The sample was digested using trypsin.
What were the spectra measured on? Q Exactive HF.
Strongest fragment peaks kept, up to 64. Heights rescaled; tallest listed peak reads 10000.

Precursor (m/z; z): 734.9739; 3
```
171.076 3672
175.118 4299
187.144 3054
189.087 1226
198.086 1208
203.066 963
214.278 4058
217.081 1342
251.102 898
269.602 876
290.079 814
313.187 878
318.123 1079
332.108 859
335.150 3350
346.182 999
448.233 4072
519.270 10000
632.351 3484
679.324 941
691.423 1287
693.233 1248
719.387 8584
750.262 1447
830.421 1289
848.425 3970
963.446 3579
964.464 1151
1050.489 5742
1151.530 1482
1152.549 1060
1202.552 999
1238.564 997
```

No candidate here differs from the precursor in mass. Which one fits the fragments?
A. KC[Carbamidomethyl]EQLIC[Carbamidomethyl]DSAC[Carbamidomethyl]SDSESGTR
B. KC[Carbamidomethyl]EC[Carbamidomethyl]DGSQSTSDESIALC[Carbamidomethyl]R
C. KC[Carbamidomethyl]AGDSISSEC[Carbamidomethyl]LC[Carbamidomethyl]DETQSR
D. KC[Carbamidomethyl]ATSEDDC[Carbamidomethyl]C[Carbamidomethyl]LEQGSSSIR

Result: B, KC[Carbamidomethyl]EC[Carbamidomethyl]DGSQSTSDESIALC[Carbamidomethyl]R. Matched b and y ions by option: 1 for A, 13 for B, 1 for C and 1 for D.

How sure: near certain
Fragment ions: internal ST-H2O at 171.076; y1 at 175.118; internal ST at 189.087; internal SD at 203.066; internal ES at 217.081; internal C[Carbamidomethyl]E at 290.079; y2-NH3 at 318.123; internal SDE at 332.108; y2 at 335.150; y3 at 448.233; y4 at 519.270; y5 at 632.351; b5 at 693.233; y6 at 719.387; b6 at 750.262; y7-H2O at 830.421; y7 at 848.425; y8 at 963.446; y9 at 1050.489; y10 at 1151.530; y11 at 1238.564